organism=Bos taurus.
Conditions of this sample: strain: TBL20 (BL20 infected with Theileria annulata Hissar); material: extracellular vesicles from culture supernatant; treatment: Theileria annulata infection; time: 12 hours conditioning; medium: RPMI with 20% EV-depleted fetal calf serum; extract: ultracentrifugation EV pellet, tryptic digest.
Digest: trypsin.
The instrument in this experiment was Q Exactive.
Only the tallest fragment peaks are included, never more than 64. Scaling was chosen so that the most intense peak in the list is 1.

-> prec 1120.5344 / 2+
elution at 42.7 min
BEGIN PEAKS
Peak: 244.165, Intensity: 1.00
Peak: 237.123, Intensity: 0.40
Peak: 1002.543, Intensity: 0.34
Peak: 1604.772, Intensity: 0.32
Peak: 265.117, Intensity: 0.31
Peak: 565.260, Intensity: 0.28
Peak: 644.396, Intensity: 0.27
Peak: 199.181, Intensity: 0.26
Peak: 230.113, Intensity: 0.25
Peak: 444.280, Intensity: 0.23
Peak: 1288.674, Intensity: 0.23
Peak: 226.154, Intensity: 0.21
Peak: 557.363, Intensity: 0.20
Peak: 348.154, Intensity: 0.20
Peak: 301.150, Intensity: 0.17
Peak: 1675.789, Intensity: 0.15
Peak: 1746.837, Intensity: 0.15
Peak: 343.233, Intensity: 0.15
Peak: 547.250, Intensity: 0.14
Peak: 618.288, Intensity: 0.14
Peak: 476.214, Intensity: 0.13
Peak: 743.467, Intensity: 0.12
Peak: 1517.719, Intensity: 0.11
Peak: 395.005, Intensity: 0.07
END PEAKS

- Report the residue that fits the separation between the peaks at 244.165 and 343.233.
  Subtraction gives 99.068, which matches the residue mass of valine (V) (99.068).

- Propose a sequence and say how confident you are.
  TYTQAASNDSAQGSDVSLTVPK, 99%

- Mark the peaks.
  y2 244.17
a2 237.12
y10 1002.54
y16 1604.77
b2 265.12
b5 565.26
y6 644.40
internal TQ 230.11
y4 444.28
y13 1288.67
y2-H2O 226.15
y5 557.36
b3-H2O 348.15
internal TQA 301.15
y18 1746.84
y3 343.23
b5-H2O 547.25
b6-H2O 618.29
b4-H2O 476.21
y7 743.47